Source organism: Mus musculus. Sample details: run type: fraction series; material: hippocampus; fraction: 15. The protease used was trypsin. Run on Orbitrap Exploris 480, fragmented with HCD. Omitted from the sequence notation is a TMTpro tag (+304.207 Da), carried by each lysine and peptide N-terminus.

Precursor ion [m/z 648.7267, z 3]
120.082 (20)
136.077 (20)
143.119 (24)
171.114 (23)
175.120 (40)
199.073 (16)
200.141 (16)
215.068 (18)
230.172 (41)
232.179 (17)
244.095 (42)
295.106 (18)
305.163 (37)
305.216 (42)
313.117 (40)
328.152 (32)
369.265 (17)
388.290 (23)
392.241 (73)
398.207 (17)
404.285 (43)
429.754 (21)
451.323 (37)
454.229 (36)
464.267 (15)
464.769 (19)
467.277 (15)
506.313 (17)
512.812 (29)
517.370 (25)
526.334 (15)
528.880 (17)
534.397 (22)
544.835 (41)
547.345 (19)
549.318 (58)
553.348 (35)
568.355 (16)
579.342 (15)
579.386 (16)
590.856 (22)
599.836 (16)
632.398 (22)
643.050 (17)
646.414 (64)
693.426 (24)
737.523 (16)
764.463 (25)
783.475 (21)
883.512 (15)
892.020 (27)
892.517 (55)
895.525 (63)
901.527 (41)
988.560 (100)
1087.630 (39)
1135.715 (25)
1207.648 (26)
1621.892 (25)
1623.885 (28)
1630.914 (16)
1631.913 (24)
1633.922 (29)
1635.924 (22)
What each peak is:
m/z 451.323: y(1) +K
m/z 579.386: y(2) +Q
m/z 693.426: y(3) +N
m/z 764.463: y(4) +A
m/z 1207.648: y(7) +WQE
m/z 737.523: b(1) +K
m/z 369.265: b(1) 2+
m/z 526.334: b(3) 2+ +WQ
m/z 590.856: b(4) 2+ +E
m/z 643.050: prec-NH3 3+
m/z 305.216: cleaved tag
Sequence: KWQEANQK - strong
Modified residues: only the fixed ones; Chemical formula: C69[13C]21H145N17[15N]6O23; Calculated monoisotopic mass: 1943.1410 Da; Intensity explained: 14%; Precursor neutral mass: 1943.158 Da; Order not fixed by the main ion series: W2-Q3